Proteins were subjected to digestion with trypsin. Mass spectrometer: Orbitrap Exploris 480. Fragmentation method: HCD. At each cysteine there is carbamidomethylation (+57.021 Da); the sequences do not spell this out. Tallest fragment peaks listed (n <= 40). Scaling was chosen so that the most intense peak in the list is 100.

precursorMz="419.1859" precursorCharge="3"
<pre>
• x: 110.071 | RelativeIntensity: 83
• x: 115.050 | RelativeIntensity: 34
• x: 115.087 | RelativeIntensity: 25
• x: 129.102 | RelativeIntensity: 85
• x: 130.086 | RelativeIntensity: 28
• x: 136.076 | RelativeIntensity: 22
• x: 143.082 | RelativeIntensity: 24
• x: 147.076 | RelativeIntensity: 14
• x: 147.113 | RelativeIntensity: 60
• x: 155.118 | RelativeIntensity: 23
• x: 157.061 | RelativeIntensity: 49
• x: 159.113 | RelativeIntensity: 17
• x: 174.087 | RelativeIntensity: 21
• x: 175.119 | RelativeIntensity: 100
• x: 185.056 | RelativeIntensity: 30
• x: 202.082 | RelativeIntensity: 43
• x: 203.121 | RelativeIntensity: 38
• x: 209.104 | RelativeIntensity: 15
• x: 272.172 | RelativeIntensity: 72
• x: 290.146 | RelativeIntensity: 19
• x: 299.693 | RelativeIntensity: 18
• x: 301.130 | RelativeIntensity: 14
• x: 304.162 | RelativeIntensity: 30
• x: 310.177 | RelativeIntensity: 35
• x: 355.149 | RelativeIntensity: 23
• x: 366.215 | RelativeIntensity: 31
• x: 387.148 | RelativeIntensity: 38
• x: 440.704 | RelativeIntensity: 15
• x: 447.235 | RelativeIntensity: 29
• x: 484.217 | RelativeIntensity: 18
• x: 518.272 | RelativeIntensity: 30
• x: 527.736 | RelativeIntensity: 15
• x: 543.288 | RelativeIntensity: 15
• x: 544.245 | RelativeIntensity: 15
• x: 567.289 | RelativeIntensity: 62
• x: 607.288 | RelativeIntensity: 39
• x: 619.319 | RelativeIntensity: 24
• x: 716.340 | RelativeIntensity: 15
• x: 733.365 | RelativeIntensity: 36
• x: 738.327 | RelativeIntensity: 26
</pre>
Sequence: SNSSM(ox)NTAHYK (confident)
Chemical formula: C50H78N16O20S; Monoisotopic mass: 1254.5299 Da; Intensity explained: 45%; Bonds covered: 9 of 10; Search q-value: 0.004; Neutral mass: 1254.536 Da
Fragment matches: 147.113 -> y1, 310.177 -> y2, 447.235 -> y3, 518.272 -> y4, 619.319 -> y5, 733.365 -> y6, 440.704 -> y7^2, 484.217 -> y8^2, 527.736 -> y9^2, 202.082 -> b2, 129.102 -> y1-H2O, 130.086 -> y1-NH3, 147.076 -> y2-NH3^2, 716.340 -> y6-NH3, 185.056 -> b2-NH3, 174.087 -> a2, 110.071 -> immonium H, 136.076 -> immonium Y